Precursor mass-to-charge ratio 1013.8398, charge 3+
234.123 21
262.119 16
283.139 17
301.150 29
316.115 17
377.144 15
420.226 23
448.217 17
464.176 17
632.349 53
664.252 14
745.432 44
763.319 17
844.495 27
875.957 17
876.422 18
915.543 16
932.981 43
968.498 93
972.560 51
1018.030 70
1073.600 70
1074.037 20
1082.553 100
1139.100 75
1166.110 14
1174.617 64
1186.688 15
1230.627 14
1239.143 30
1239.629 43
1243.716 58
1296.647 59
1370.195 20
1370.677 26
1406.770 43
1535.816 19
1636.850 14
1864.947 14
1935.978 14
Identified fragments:
- 632.349: y(5)
- 745.432: y(6)
- 844.495: y(7)
- 915.543: y(8)
- 972.560: y(9)
- 1073.600: y(10)
- 1186.688: y(11)
- 1243.716: y(12)
- 1406.770: y(13)
- 1535.816: y(14)
- 1636.850: y(15)
- 875.957: y(16)++
- 1864.947: y(17)
- 932.981: y(17)++
- 1935.978: y(18)
- 968.498: y(18)++
- 1018.030: y(19)++
- 1082.553: y(20)++
- 1139.100: y(21)++
- 1174.617: y(22)++
- 1239.143: y(23)++
- 1296.647: y(24)++
- 1370.195: y(25)++
- 301.150: b(3)
- 448.217: b(4)
- 763.319: b(7)
- 876.422: b(8)
- 1074.037: y(20)-NH3++
- 1166.110: y(22)-NH3++
- 1230.627: y(23)-NH3++
- 283.139: b(3)-H2O
- 420.226: a(4)
- 234.123: int. NF-CO
- 262.119: int. NF
- 316.115: int. DEA
- 377.144: int. NFD
- 464.176: int. SNFD
Hits:
  VSNFDEALEVANNTEYGLTGAVITNNRK (confident, 99%)
Mods: none | Chemical formula: C130H207N37O47 | Explained intensity: 94% | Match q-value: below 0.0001 | Stretches of unproven order: V1-N3, T24-K28

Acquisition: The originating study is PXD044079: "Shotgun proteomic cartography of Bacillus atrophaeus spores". The sample originates from Bacillus atrophaeus ATCC 9372. Recorded for this sample: strain: ATCC 9372; material: spores; extract: SDS-PAGE single band, trypsin digest. Proteolysis: trypsin. MS used: Q Exactive HF.